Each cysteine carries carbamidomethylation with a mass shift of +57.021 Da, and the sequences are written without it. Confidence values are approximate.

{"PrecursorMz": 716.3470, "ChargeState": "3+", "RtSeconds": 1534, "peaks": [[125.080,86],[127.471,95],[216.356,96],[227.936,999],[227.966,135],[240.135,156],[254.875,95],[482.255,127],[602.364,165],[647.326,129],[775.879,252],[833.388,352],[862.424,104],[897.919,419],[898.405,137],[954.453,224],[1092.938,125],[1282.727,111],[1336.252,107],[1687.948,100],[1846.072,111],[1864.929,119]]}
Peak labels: 647.33 = y5; 862.42 = y7 +SQ; 775.88 = y13 2+; 833.39 = y14 2+ +D; 897.92 = y15 2+ +E; 954.45 = y16 2+ +L; 240.14 = b2 +[-17.0265]-QK; 482.26 = b4 +LE
Proposed peptides:
  [-17.0265]-QKLEDSSRETQSQLETER: strong, 90%
PTMs: cyclisation to pyroglutamate on the N-terminus; Molecular formula: C86H143N27O37; Precursor mass error: +2.5 ppm; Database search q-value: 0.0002; Measured neutral mass: 2146.019 Da; Residues the ladder does not order: Q1-K2, S6-Q11, S12-Q13, L14-R18

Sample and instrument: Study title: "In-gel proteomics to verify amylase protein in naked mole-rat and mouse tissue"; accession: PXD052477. Species listed for the study: Mus musculus and Heterocephalus glaber. Recorded for this sample: extract: in-gel tryptic digest. The protease used was trypsin. The fragmentation method was HCD, and the measurements were made on Orbitrap Exploris 480.